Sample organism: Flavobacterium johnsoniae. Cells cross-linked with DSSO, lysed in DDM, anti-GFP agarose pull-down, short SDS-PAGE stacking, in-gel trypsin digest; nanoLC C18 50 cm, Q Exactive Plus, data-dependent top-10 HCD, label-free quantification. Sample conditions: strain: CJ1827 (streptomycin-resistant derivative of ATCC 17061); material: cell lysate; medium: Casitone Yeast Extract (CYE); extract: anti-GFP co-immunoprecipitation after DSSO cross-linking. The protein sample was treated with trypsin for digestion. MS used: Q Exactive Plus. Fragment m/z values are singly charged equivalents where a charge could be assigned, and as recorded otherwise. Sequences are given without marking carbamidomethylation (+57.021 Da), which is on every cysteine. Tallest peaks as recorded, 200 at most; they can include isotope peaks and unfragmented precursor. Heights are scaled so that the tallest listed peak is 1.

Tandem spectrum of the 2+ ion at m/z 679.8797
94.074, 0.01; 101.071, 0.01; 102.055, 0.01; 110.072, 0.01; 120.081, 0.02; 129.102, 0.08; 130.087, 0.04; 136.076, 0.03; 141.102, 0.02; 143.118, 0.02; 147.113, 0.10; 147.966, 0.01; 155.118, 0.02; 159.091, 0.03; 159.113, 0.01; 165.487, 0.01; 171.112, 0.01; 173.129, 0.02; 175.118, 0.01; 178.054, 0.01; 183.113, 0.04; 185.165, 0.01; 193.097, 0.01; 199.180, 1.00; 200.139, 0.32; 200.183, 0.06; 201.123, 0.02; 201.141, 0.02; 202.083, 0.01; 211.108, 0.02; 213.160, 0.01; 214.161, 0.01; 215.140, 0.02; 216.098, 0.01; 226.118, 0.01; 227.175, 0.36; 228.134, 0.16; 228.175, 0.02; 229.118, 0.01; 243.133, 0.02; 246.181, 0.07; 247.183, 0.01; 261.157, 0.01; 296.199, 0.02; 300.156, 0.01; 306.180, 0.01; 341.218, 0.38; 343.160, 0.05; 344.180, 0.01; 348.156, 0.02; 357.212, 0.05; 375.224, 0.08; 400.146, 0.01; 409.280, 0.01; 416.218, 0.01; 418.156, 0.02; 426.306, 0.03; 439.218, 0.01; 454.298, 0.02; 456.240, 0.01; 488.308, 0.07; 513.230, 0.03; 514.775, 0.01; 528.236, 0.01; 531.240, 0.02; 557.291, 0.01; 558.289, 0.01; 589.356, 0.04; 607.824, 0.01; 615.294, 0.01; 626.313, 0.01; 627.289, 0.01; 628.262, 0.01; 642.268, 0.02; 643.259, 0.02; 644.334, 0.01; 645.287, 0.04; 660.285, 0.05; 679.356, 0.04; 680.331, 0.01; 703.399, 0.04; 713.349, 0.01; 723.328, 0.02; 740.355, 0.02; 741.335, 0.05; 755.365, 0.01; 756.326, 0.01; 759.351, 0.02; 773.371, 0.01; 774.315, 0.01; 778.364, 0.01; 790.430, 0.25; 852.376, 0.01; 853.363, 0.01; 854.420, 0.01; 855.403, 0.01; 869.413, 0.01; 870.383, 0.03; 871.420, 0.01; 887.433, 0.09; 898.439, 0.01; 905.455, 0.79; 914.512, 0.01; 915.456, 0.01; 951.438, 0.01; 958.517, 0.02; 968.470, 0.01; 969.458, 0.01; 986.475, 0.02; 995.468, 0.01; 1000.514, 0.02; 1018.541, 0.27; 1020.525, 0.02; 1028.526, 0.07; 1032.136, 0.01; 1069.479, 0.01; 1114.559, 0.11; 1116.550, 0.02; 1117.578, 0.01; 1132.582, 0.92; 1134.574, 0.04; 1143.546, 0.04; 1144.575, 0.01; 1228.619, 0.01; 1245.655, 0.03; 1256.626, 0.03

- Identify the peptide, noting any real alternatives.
  LINIDSNTLEVK
Certainty: firm

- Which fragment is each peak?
  102.055 immonium E; 129.102 y1-H2O; 130.087 y1-NH3; 147.113 y1; 199.180 a2; 200.139 internal IN-CO; 200.183 a2 isotope; 201.123 internal ID-CO; 201.141 internal IN-CO isotope; 202.083 internal SN; 215.140 internal TL; 216.098 internal NT; 227.175 b2; 228.134 internal IN; 229.118 internal ID; 243.133 internal LE; 246.181 y2; 247.183 y2 isotope; 341.218 b3; 343.160 internal NID; 344.180 internal TLE; 357.212 y3-H2O; 375.224 y3; 418.156 internal DSNT; 426.306 a4; 454.298 b4; 488.308 y4; 589.356 y5; 703.399 y6; 790.430 y7; 854.420 b8-NH3; 905.455 y8; 1018.541 y9; 1132.582 y10